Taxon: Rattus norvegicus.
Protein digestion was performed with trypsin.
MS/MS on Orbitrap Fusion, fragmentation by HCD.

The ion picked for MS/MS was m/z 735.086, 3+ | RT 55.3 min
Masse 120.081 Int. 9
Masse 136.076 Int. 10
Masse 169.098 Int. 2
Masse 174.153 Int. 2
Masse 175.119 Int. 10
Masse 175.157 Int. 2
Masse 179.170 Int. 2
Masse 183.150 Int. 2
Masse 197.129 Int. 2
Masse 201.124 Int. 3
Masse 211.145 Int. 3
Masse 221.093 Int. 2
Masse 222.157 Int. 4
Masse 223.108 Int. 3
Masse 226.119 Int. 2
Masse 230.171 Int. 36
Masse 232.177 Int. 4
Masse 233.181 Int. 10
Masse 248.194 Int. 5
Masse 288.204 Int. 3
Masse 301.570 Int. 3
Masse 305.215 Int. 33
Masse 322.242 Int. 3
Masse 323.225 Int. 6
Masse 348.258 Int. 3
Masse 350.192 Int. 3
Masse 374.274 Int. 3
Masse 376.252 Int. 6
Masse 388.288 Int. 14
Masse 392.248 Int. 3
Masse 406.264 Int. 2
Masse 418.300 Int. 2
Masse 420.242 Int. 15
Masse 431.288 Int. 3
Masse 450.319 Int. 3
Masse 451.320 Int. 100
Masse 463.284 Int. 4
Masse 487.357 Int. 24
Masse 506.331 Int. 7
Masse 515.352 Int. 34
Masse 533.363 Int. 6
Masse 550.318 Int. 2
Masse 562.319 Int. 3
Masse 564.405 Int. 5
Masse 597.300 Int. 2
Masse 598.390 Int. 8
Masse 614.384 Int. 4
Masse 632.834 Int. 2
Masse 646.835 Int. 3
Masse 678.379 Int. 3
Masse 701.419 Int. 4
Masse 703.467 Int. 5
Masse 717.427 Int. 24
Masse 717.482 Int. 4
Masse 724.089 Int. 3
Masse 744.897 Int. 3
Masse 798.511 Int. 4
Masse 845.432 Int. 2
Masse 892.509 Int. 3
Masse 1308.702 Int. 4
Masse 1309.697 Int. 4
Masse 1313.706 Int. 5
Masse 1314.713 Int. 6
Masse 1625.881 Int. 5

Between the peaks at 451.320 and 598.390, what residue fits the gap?
Taking the difference yields 147.070, in agreement with phenylalanine (F), residue mass 147.068.

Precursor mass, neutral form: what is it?
Neutral mass: 2202.236 Da; formula: (m/z − 1.00728) × 3.

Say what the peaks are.
451.320: y1
305.215: whole tag
420.242: b1
136.076: imm(Y)
120.081: imm(F)
598.390: y2
798.511: y4
892.509: y14++
392.248: a1
744.897: b12-H2O++
646.835: b10++
597.300: b9++

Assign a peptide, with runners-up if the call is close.
[+304.2071]-DPDRGYGAGVITVFK[+304.2071] (0.99)

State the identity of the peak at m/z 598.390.
The peak at m/z 598.390 is y2: the last 2 residues (FK), charge 1+.

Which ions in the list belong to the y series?
y1, y2, y4 and y14.

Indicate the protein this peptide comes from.
ADP-ribosylhydrolase ARH3 (Adprs, F7FP45), residues 117 to 131.